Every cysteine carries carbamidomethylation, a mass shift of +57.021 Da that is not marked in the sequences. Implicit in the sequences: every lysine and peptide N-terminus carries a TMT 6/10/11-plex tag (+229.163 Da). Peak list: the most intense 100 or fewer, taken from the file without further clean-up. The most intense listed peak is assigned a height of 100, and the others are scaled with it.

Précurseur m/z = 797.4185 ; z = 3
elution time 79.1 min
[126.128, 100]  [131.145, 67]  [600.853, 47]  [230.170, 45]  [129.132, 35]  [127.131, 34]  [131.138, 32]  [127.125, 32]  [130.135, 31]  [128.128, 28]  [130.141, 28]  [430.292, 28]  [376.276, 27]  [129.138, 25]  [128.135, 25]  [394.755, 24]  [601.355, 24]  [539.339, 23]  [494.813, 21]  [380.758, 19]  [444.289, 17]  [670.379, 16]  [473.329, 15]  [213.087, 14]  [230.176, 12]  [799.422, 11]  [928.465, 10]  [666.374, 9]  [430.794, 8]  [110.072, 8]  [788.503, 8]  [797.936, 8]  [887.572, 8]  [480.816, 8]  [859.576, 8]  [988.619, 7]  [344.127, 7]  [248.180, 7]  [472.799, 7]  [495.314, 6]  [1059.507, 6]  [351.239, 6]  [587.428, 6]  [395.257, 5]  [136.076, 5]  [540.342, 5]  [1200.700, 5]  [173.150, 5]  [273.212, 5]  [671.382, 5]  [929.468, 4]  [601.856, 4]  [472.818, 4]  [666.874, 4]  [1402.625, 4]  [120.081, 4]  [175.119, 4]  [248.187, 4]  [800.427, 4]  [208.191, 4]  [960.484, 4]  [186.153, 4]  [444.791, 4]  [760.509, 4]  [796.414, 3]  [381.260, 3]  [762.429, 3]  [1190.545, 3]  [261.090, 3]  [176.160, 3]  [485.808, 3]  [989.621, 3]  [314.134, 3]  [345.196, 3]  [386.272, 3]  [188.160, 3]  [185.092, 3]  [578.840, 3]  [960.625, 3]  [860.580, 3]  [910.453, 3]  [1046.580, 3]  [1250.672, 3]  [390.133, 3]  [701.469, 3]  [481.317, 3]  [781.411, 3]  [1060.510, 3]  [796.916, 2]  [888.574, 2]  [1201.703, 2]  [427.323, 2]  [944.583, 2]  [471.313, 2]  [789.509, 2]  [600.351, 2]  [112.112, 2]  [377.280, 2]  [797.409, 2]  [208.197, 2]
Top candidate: KNSVTPDMMEEMYK [near certain]
PTMs: only the fixed ones | Precursor mass error: +1.5 ppm | Share of listed intensity explained: 81% | Bond coverage: 12 of 13 | Protein's organism: Homo sapiens | Residues the ladder does not order: P6-D7
Interpreted peaks: 126.128 [reporter ion]; 127.125 [reporter ion]; 127.131 [reporter ion]; 128.128 [reporter ion]; 128.135 [reporter ion]; 129.132 [reporter ion]; 129.138 [reporter ion]; 130.135 [reporter ion]; 130.141 [reporter ion]; 131.138 [reporter ion]; 131.145 [reporter ion]; 136.076 [Imm-Y]; 185.092 [int(PD-CO)]; 213.087 [int(PD)]; 230.170 [whole tag]; 261.090 [int(ME)]; 314.134 [int(TPD)]; 344.127 [int(PDM)]; 351.239 [b2++]; 376.276 [y1]; 377.280 [y1 isotope]; 390.133 [int(MEE)]; 394.755 [b3++]; 395.257 [b3++ isotope]; 444.289 [b4++]; 444.791 [b4++ isotope]; 485.808 [b5-H2O++]; 494.813 [b5++]; 495.314 [b5++ isotope]; 539.339 [y2]; 540.342 [y2 isotope]; 587.428 [b1]; 600.853 [b7++]; 601.355 [b7++ isotope]; 601.856 [b7++ 2nd isotope]; 666.374 [b8++]; 666.874 [b8++ isotope]; 670.379 [y3]; 671.382 [y3 isotope]; 701.469 [b2]; 760.509 [a3]; 781.411 [y4-H2O]; 788.503 [b3]; 789.509 [b3 isotope]; 799.422 [y4]; 800.427 [y4 isotope]; 859.576 [a4]; 860.580 [a4 isotope]; 887.572 [b4]; 888.574 [b4 isotope]; 910.453 [y5-H2O]; 928.465 [y5]; 929.468 [y5 isotope]; 960.625 [a5]; 988.619 [b5]; 989.621 [b5 isotope]; 1059.507 [y6]; 1060.510 [y6 isotope]; 1190.545 [y7]; 1200.700 [b7]; 1201.703 [b7 isotope]; 1402.625 [y9]

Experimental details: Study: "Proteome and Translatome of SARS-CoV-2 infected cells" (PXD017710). The sample was prepared from Homo sapiens. Sample conditions: run type: fraction series; material: cells; fraction: 5. The digesting enzyme was trypsin. The measurements used Q Exactive HF as the mass spectrometer and HCD for fragmentation.